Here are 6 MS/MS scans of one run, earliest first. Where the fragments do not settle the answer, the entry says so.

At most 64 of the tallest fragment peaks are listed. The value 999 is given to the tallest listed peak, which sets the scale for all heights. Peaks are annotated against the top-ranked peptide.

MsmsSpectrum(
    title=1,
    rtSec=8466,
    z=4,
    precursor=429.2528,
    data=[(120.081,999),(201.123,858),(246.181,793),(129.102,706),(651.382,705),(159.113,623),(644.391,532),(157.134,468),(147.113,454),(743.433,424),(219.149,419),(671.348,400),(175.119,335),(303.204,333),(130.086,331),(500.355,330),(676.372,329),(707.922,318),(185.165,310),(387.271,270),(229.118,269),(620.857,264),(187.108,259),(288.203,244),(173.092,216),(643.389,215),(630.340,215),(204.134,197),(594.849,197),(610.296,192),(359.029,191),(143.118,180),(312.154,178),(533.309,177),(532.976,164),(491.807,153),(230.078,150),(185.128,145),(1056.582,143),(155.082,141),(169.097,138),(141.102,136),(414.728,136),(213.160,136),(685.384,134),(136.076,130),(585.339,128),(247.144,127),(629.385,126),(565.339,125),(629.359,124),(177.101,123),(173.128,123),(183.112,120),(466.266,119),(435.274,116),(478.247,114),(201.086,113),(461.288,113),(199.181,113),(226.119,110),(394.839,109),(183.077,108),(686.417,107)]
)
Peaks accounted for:
147.113  y1+ +K
246.181  y2+ +V
594.849  y9++
651.382  y10++ +I
707.922  y11++ +I
743.433  y12++ +A
229.118  b2+ +VE
129.102  y1-H2O+
130.086  y1-NH3+
201.123  a2+
120.081  imm. F
Putative IDs:
- VEAIIRPFK[+57.0215]LEDVK - very weak, 15%
- VEAIIRPFKLE[+57.0215]DVK - very weak, 10%
- VEAIIRPFKLED[+57.0215]VK - very weak, 10%
- other - moderate, 65%
Localization is not certain.

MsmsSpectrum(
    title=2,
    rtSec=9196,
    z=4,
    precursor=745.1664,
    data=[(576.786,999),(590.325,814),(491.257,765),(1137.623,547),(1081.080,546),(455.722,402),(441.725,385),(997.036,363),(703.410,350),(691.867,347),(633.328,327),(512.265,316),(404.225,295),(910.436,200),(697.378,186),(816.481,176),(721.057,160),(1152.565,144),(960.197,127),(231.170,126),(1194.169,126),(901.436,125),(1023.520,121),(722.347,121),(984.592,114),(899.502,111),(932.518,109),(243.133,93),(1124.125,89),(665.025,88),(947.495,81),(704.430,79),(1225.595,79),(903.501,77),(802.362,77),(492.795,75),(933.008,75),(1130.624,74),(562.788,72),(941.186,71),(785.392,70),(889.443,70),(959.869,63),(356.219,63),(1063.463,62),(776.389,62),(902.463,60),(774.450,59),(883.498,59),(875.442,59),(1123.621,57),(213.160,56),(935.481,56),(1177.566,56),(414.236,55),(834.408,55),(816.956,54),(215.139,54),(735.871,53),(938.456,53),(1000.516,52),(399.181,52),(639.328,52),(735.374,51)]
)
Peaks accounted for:
404.225  y4+
491.257  y5+ +S
590.325  y6+ +V
703.410  y7+ +I
984.592  y10+ +PAL
492.795  y10++
883.498  y25+++
959.869  y28+++ +GDG
932.518  b18++
997.036  b19++ +E
665.025  b19+++
697.378  b20+++ +P
1081.080  b21++ +A
721.057  b21+++
1137.623  b22++ +L
1194.169  b23++ +I
213.160  internal-LV
960.197  y28+++ 13C
Putative IDs:
- VGDGLVAAHIIARPHQEVEPALIVSGATR as its M+1 isotope - strong, 90%
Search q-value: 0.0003

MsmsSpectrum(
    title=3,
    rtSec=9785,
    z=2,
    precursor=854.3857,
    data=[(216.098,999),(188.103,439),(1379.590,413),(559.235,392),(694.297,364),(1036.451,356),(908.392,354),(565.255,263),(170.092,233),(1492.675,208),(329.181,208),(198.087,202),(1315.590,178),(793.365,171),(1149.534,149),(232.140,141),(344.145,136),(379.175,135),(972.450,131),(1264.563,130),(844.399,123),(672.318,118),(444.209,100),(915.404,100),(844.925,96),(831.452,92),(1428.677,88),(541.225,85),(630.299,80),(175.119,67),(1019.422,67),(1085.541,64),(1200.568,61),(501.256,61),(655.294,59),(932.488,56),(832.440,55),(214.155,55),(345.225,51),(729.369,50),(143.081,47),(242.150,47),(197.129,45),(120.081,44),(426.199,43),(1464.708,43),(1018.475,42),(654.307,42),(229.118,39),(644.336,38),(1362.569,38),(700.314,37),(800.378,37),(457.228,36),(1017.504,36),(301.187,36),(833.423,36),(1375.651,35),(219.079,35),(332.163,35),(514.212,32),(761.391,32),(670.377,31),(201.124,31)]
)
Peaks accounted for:
175.119  y1+ +R
232.140  y2+ +G
379.175  y3+ +M[+15.9949]
565.255  y4+ +W
694.297  y5+ +E
793.365  y6+ +V
908.392  y7+ +D
1036.451  y8+ +Q
1149.534  y9+ +L
1264.563  y10+ +D
1379.590  y11+ +D
1492.675  y12+ +I
216.098  b2+ +[+57.0215]-SA
329.181  b3+ +I
444.209  b4+ +D
559.235  b5+ +D
672.318  b6+ +L
800.378  b7+ +Q
915.404  b8+ +D
501.256  y4-CH4SO+
630.299  y5-CH4SO+
729.369  y6-CH4SO+
844.399  y7-CH4SO+
972.450  y8-CH4SO+
1019.422  y8-NH3+
1085.541  y9-CH4SO+
1200.568  y10-CH4SO+
1315.590  y11-CH4SO+
1362.569  y11-NH3+
1428.677  y12-CH4SO+
198.087  b2-H2O+
426.199  b4-H2O+
541.225  b5-H2O+
654.307  b6-H2O+
188.103  a2+
301.187  a3+
201.124  internal-ID-CO
214.155  internal-LQ-CO
229.118  internal-ID
242.150  internal-LQ
344.145  internal-IDD
457.228  internal-IDDL
Putative IDs:
- [+57.0215]-SAIDDLQDVEWM[+15.9949]GR - moderate, 65%
- other - very weak, 35%

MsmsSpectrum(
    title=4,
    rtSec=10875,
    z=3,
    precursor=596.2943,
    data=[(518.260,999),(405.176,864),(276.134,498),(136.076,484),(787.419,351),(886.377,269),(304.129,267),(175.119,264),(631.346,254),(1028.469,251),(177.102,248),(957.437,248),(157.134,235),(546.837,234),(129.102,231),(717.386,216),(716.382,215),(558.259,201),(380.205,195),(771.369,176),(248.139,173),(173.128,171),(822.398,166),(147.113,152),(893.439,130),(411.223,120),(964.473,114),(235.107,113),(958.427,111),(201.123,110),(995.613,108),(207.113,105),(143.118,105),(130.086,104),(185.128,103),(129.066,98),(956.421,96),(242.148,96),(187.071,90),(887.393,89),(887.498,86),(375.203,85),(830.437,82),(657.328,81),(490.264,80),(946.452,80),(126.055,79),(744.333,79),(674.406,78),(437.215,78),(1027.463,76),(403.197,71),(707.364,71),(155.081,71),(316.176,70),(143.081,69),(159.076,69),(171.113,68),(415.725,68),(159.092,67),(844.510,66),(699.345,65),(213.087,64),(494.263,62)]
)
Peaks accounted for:
147.113  y1+ +K
411.223  y3+ +TY
558.259  y4+ +M[+15.9949]
657.328  y5+ +V
771.369  y6+ +N
957.437  y8+ +AD
1028.469  y9+ +A
276.134  b2+ +[+57.0215]-FA
405.176  b3+ +E
518.260  b4+ +L
631.346  b5+ +I
830.437  b7+ +QA
129.102  y1-H2O+
130.086  y1-NH3+
494.263  y4-CH4SO+
822.398  y7-CH4SO+
893.439  y8-CH4SO+
964.473  y9-CH4SO+
177.102  a1+
248.139  a2+
490.264  a4+
143.081  internal-AA
159.076  internal-AD-CO
187.071  internal-AD
242.148  internal-IQ
136.076  imm. Y
Putative IDs:
- [+57.0215]-FAELIQAADNVM[+15.9949]TYK - moderate, 70%
- other - very weak, 30%

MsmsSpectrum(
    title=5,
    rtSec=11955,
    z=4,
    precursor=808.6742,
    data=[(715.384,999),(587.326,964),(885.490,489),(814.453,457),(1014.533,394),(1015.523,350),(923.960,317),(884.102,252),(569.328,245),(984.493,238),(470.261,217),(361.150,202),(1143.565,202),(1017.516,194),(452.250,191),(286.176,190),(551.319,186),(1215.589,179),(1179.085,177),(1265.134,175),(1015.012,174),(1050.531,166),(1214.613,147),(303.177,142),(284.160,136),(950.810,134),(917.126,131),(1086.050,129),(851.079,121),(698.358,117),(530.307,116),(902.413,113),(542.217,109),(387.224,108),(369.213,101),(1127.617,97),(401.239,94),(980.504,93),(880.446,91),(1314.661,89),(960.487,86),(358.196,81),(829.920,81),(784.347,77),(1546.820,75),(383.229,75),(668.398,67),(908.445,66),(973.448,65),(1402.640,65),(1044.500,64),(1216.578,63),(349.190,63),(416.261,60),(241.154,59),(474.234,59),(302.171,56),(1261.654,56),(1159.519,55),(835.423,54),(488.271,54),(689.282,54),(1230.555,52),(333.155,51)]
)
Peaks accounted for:
303.177  y2+ +QR
416.261  y3+ +I
530.307  y4+ +N
587.326  y5+ +G
715.384  y6+ +Q
358.196  y6++
814.453  y7+ +V
885.490  y8+ +A
1014.533  y9+ +E
1127.617  y10+ +L
1015.523  y29+++
286.176  b3+ +SVV
387.224  b4+ +T
488.271  b5+ +T
1546.820  b16+
698.358  y6-NH3+
369.213  b4-H2O+
470.261  b5-H2O+
569.328  b6-H2O+
668.398  b7-H2O+
284.160  internal-VTT-H2O
302.171  internal-VTT
401.239  internal-VVTT
Putative IDs:
- SVVTTVVTAADAAGRFLSQNDLEAVQGNIQR as its M+1 isotope - moderate, 80%
- SVVTTVVTAADAAGRFLSQN[+0.9840]DLEAVQGNIQR - very weak, 5%
- other - very weak, 15%
The extra dalton could be deamidation or an isotope peak.

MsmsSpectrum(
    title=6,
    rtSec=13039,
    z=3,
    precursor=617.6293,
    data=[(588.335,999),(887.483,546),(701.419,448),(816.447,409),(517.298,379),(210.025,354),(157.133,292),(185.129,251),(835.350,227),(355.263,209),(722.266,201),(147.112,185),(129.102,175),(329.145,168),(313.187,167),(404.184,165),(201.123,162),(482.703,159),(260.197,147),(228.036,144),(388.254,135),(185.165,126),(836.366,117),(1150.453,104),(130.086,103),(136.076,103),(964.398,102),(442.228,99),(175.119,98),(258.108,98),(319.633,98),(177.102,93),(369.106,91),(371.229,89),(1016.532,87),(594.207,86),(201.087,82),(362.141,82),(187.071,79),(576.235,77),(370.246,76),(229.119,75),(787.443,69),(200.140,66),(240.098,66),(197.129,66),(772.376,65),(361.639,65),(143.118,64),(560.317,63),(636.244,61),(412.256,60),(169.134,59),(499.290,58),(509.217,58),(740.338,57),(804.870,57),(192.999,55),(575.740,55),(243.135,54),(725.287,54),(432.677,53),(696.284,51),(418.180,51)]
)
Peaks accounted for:
147.112  y1+ +K
260.197  y2+ +L
388.254  y3+ +Q
517.298  y4+ +E
588.335  y5+ +A
701.419  y6+ +L
816.447  y7+ +D
887.483  y8+ +A
1016.532  y9+ +E
185.129  b2+ +LA
313.187  b3+ +Q
412.256  b4+ +V
594.207  b5+ +E[+52.9115]
722.266  b6+ +Q
835.350  b7+ +L
964.398  b8+ +E
1150.453  b10+ +AD
129.102  y1-H2O+
130.086  y1-NH3+
370.246  y3-H2O+
371.229  y3-NH3+
499.290  y4-H2O+
157.133  a2+
187.071  internal-AD
201.087  internal-EA
201.123  internal-DL-CO
229.119  internal-DL
240.098  internal-EQ-H2O
243.135  internal-LE
258.108  internal-EQ
329.145  internal-AEQ
442.228  internal-QLEA
Putative IDs:
- LAQVEQLEADLAEQLK, carrying an iron(III) ion in place of three protons (+52.911 Da) at an undetermined site - strong, 90%

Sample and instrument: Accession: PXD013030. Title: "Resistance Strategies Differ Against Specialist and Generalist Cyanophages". The sample: organism: Synechococcus; treatment: cyanophage infection. The proteins had been digested by trypsin. These are HCD spectra acquired on Q Exactive.